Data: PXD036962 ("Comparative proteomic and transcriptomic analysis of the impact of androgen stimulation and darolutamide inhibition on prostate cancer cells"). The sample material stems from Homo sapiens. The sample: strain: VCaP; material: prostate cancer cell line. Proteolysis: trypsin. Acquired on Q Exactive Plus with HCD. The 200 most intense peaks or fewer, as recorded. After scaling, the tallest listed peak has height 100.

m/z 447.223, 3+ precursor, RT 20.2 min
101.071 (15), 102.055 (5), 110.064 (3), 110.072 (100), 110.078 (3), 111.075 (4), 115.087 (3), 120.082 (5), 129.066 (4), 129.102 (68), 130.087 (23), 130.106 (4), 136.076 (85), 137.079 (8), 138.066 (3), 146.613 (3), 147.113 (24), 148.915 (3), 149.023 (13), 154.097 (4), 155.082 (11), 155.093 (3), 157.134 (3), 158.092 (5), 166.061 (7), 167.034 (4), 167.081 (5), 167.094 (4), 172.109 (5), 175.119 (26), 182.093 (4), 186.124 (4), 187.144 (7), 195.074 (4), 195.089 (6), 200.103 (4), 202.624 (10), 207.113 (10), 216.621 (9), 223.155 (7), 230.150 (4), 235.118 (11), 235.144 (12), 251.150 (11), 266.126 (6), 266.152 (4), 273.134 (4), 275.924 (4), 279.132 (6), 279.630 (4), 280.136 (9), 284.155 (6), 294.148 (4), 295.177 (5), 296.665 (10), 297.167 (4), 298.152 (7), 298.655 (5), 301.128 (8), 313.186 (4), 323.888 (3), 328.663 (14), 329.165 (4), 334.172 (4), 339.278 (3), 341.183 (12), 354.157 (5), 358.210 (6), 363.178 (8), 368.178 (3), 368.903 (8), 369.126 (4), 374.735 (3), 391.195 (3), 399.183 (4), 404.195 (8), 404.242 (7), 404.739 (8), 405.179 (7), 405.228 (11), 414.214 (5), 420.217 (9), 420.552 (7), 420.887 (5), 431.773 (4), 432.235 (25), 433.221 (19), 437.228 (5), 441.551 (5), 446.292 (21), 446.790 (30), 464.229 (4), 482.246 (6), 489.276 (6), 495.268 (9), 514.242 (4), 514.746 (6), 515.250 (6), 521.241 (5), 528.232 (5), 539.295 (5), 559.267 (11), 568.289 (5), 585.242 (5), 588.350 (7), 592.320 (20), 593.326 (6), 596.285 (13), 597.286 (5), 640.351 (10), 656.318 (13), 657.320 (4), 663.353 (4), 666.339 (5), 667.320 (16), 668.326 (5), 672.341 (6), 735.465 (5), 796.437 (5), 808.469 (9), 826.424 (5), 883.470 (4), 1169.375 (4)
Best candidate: QALHYAPHQM[+15.9949]K (0.90)
Molecular formula: C59H90N18O16S
Matched intensity: 60%
Backbone bonds with an ion: 6 of 10
Source protein: Tetratricopeptide repeat protein 17 (TTC17, Q96AE7)
Residues: 1040-1050
Neutral mass: 1338.647 Da
Order taken from the database: Q1-A2, H4-A6, H8-Q9
Ion assignments: 147.113 = y1 +K, 294.148 = y2 +M[+15.9949], 559.267 = y4 +HQ, 280.136 = y4++, 656.318 = y5 +P, 328.663 = y5++, 514.242 = y8++ +HYA, 200.103 = b2 +QA, 313.186 = b3 +L, 129.102 = y1-H2O, 130.087 = y1-NH3, 230.150 = y2-CH4SO, 358.210 = y3-CH4SO, 404.195 = y3-H2O, 405.179 = y3-NH3, 495.268 = y4-CH4SO, 592.320 = y5-CH4SO, 296.665 = y5-CH4SO++, 663.353 = y6-CH4SO, 826.424 = y7-CH4SO, 482.246 = y8-CH4SO++, 182.093 = b2-H2O, 295.177 = b3-H2O, 432.235 = b4-H2O, 433.221 = b4-NH3, 216.621 = b4-H2O++, 596.285 = b5-NH3, 298.152 = b5-H2O++, 666.339 = b6-H2O, 667.320 = b6-NH3, 101.071 = a1, 172.109 = a2, 441.551 = prec-NH3+++, 223.155 = internal-LH-CO, 235.118 = internal-PH, 251.150 = internal-LH, 266.126 = internal-HQ, 273.134 = internal-HY-CO, 301.128 = internal-HY, 363.178 = internal-PHQ, 414.214 = internal-LHY, 110.072 = imm H, 136.076 = imm Y, 111.075 = imm H isotope, 130.106 = y1-H2O isotope, 137.079 = imm Y isotope, 297.167 = y5-CH4SO++ isotope, 298.655 = b5-H2O++ isotope, 329.165 = y5++ isotope, 593.326 = y5-CH4SO isotope, 597.286 = b5-NH3 isotope, 657.320 = y5 isotope, 668.326 = b6-NH3 isotope